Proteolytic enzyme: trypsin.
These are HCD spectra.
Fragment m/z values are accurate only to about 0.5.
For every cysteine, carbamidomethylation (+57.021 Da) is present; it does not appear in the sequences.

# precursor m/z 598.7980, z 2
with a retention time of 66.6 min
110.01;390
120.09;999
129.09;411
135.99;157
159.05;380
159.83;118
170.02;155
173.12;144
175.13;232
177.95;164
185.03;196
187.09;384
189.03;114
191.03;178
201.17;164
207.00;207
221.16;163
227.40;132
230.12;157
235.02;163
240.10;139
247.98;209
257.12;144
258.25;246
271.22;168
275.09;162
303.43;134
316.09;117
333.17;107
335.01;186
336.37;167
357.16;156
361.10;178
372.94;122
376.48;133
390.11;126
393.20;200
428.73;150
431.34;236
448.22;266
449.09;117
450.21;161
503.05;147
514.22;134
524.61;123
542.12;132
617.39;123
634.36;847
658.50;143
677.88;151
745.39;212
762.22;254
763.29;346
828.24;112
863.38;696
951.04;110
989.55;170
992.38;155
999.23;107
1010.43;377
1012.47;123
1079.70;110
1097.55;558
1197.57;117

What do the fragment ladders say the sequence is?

The precursor ion (m/z 598.7980, charge 2+) has a neutral mass of 1195.581 Da.

y ladder (C-terminus first), start = water + proton (19.018):
y1 175.13: +156.11 = R
y2 335.01: +159.88 = C(+57.02)
y3 448.22: +113.21 = L/I
y4 634.36: +186.14 = W
y5 762.22: +127.86 = K/Q
y6 863.38: +101.16 = T
y7 1010.43: +147.05 = F
y8 1097.55: +87.12 = S
From: last y ion; to: whole peptide (MH+); difference: 99.04 = V

The matched sequence, VSFTQWLCR, has a theoretical mass of 1195.581 Da. The ladders do not distinguish L from I or K from Q.

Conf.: near certain
Ion assignments: y1 175.13, y2 335.01, y3 448.22, y4 634.36, y5 762.22, y6 863.38, y7 1010.43, y8 1097.55, b2 187.09, b3-18 316.09, Imm-F 120.09